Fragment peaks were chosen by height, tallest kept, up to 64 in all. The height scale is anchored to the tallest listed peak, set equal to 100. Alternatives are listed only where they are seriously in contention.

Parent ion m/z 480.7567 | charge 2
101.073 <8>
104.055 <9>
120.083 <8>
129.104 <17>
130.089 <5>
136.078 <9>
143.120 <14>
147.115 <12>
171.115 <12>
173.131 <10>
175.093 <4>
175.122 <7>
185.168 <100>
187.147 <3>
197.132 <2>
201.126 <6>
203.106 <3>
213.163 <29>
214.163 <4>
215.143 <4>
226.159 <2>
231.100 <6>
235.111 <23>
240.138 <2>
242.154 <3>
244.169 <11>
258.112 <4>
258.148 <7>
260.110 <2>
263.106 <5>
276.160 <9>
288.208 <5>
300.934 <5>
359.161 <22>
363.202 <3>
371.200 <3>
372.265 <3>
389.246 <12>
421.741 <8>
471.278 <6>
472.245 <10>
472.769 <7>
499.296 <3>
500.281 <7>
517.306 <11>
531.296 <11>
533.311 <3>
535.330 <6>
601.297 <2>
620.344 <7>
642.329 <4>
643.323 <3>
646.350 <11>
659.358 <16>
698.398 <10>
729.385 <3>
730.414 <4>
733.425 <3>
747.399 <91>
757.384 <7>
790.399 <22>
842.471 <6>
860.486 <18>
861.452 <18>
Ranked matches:
#1 VAMQNELR - very strong
Modifications: none
Formula: C39H69N13O13S
Monoisotopic mass: 959.4859 Da
Share of listed intensity explained: 17%
Backbone bonds with an ion: 5 of 7
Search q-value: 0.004
Precursor neutral mass: 959.499 Da
Peak labels: 175.122 [y1]; 288.208 [y2]; 531.296 [y4]; 659.358 [y5]; 790.399 [y6]; 171.115 [b2]; 642.329 [y5-NH3]; 143.120 [a2]; 472.245 [parent-NH3 2+]; 101.073 [Q immonium]; 104.055 [M immonium]
Another precursor seems to contribute: VLTEQIEK (2+), giving 147.115 [y1]; 213.163 [b2]; 276.160 [y2]; 389.246 [y3]; 517.306 [y4]; 646.350 [y5]; 747.399 [y6]; 860.486 [y7]

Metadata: Sample conditions: material: bacterial cells; medium: meat simulation medium; time: exponential growth phase. Digestion was done with trypsin. MS/MS on Q Exactive HF-X, fragmentation by HCD.